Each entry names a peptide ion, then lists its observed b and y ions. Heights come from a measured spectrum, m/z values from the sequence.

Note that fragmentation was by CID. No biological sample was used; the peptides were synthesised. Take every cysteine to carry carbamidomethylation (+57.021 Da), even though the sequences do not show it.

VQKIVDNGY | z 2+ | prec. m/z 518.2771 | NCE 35
182.081: 272 [y1]; 228.134: 402 [b2]; 239.103: 130 [y2]; 353.146: 87 [y3]; 356.229: 120 [b3]; 399.229: 43 [b7 2+]; 427.740: 185 [b8 2+]; 468.173: 435 [y4];
469.313: 370 [b4]; 567.241: 217 [y5]; 568.382: 815 [b5]; 680.325: 217 [y6]; 683.409: 217 [b6]; 797.452: 87 [b7]; 808.420: 1000 [y7]; 854.473: 272 [b8];
936.479: 65 [y8]

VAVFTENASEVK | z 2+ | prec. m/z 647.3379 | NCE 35
246.181: 120 [y2]; 270.181: 220 [b3]; 375.224: 90 [y3]; 417.250: 120 [b4]; 462.256: 270 [y4]; 512.751: 90 [y9 2+]; 518.297: 80 [b5]; 533.293: 90 [y5];
562.285: 820 [y10 2+]; 597.804: 40 [y11 2+]; 761.383: 40 [b7]; 776.378: 390 [y7]; 832.420: 120 [b8]; 877.426: 850 [y8]; 919.452: 60 [b9]; 1024.495: 1000 [y9];
1048.495: 140 [b10]; 1123.563: 270 [y10]; 1147.563: 190 [b11]; 1194.600: 40 [y11]

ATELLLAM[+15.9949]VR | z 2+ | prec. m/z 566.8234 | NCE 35
175.119: 34 [y1]; 274.187: 103 [y2]; 302.135: 34 [b3]; 415.219: 86 [b4]; 416.260: 34 [y7 2+]; 421.223: 293 [y3]; 480.781: 86 [y8 2+]; 492.260: 1000 [y4];
528.303: 396 [b5]; 531.305: 345 [y9 2+]; 605.344: 535 [y5]; 641.387: 345 [b6]; 712.424: 241 [b7]; 718.428: 224 [y6]; 831.512: 69 [y7]; 859.459: 121 [b8];
958.528: 121 [b9]; 960.555: 34 [y8]